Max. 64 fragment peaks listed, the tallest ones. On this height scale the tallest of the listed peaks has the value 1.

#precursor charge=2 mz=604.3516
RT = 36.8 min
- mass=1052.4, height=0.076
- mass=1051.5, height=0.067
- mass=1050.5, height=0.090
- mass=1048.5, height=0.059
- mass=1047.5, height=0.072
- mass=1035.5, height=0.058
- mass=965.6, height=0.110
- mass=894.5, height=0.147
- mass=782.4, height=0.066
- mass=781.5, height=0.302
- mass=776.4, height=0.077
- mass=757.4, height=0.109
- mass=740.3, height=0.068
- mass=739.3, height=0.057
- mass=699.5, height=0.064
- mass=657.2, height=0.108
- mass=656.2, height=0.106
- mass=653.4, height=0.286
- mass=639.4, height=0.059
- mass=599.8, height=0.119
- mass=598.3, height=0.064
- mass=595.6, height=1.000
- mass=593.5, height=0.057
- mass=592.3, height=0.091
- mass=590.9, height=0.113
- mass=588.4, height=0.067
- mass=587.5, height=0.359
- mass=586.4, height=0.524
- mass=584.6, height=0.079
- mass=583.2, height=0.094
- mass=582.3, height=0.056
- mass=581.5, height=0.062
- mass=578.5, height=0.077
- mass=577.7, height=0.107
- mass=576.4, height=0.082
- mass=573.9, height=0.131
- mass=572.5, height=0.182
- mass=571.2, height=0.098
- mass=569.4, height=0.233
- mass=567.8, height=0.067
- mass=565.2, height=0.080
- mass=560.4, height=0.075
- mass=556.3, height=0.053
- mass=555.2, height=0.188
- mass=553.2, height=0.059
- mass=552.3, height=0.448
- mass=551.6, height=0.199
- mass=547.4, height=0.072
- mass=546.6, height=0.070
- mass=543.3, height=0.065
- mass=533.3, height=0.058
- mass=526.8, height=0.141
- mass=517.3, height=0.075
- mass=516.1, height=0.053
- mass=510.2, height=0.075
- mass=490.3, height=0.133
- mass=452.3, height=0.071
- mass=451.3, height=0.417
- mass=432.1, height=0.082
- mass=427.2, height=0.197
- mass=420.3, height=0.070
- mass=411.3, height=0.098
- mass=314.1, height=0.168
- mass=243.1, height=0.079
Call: NQALQTTK[TMTpro] [99%]
Formula: C45[13C]7H91N13[15N]2O17; Bond coverage: 7 of 7; Protein's organism: Homo sapiens
Identified fragments:
y(1) 451.3
y(2) 552.3
y(3) 653.4
y(4) 781.5
y(5) 894.5
y(6) 965.6
y(7)^2 547.4
b(2) 243.1
b(3) 314.1
b(4) 427.2
b(5) 555.2
b(6) 656.2
b(7) 757.4
b(6)-NH3 639.4
b(7)-H2O 739.3
b(7)-NH3 740.3
precursor-H2O^2 595.6
y(1) 13C 452.3
y(2) 13C 553.2
b(5) 13C 556.3
y(4) 13C 782.4

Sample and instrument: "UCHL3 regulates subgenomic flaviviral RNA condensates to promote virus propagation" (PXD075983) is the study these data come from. Taxon: Homo sapiens. Sample conditions: strain: HEK293; material: streptavidin pulldown of cell lysate; extract: biotinylated proteins (BASU proximity labelling, streptavidin enrichment); mixed conditions: ZIKV sfRNA-BoxB or control RNA motif, Zika virus or mock infection. The proteins underwent trypsin digestion. Spectra were recorded on Q Exactive HF using CID fragmentation. Fragment masses are of low resolution, good to about 0.5 m/z.